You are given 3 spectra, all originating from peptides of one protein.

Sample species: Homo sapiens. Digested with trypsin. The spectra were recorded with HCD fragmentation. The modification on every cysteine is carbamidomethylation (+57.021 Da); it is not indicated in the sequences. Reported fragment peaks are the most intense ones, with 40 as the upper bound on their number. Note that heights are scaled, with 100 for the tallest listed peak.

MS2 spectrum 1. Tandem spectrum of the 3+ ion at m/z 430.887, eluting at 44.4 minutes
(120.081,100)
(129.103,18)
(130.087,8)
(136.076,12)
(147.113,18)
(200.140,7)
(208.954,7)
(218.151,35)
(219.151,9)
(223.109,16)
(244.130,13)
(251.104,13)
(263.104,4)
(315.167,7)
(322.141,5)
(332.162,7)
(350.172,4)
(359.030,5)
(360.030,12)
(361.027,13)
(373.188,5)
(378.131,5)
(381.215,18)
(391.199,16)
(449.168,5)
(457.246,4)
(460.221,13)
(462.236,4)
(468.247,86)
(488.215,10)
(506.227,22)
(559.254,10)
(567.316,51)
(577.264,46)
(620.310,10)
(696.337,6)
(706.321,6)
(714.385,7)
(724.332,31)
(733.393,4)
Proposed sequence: KDFDAFVSYAK (0.99)
Fragment ions: y1+ at 147.11, y2+ at 218.15, y3+ at 381.22, y4+ at 468.25, y5+ at 567.32, y6+ at 714.39, b2+ at 244.13, b3+ at 391.20, b4+ at 506.23, b5+ at 577.26, b6+ at 724.33, y1-H2O+ at 129.10, y1-NH3+ at 130.09, y2-H2O+ at 200.14, b3-H2O+ at 373.19, b4-H2O+ at 488.22, b5-H2O+ at 559.25, b6-H2O+ at 706.32, a6+ at 696.34, int SY-CO at 223.11, int SY at 251.10, int DF at 263.10, int SYA at 322.14, int VSY-H2O at 332.16, int VSY at 350.17, int DFD at 378.13, int DFDA at 449.17, Imm-F at 120.08, Imm-Y at 136.08

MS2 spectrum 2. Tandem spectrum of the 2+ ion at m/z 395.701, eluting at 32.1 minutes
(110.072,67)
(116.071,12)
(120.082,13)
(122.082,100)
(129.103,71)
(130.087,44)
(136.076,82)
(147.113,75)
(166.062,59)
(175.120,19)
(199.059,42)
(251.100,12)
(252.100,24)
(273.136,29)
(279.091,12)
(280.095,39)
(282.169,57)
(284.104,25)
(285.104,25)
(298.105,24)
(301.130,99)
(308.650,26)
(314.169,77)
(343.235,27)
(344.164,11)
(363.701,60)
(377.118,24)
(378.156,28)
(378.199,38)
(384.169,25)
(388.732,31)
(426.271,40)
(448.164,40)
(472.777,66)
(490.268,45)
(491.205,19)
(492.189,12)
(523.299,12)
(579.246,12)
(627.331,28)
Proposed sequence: YHM[Oxidation]PVK (0.95)
Fragment ions: y1+ at 147.11, y3+ at 343.24, y4+ at 490.27, y5+ at 627.33, y5++ at 314.17, b2+ at 301.13, b3+ at 448.16, y1-H2O+ at 129.10, y1-NH3+ at 130.09, y4-CH4SO+ at 426.27, y5-CH4SO++ at 282.17, b3-CH4SO+ at 384.17, a2+ at 273.14, parent-CH4SO++ at 363.70, int M[Oxidation]PV at 344.16, Imm-H at 110.07, Imm-Y at 136.08

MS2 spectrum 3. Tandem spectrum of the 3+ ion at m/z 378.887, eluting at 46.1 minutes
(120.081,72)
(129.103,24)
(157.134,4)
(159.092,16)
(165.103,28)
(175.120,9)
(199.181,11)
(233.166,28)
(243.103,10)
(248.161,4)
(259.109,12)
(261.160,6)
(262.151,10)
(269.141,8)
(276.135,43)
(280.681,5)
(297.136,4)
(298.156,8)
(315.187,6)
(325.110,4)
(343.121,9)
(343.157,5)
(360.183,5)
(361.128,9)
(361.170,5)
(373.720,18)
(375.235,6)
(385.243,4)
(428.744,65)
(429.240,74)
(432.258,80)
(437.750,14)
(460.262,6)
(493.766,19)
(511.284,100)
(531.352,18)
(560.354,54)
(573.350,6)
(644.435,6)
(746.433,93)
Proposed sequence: IFQWKGLSR (0.99)
Fragment ions: y1+ at 175.12, y2+ at 262.15, y3+ at 375.24, y4+ at 432.26, y5+ at 560.35, y5++ at 280.68, y6+ at 746.43, y6++ at 373.72, y7++ at 437.75, y8++ at 511.28, b2+ at 261.16, y7-NH3++ at 429.24, b7-NH3++ at 428.74, a2+ at 233.17, int FQ at 276.14, Imm-F at 120.08, Imm-W at 159.09

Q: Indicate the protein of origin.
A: Interleukin-18 receptor accessory protein (IL18RAP, O95256).

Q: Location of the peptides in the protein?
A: KDFDAFVSYAK (406-416), YHMPVK (557-562), IFQWKGLSR (578-586).

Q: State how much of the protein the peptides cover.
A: They cover 4% of the protein, 26 of its 599 residues.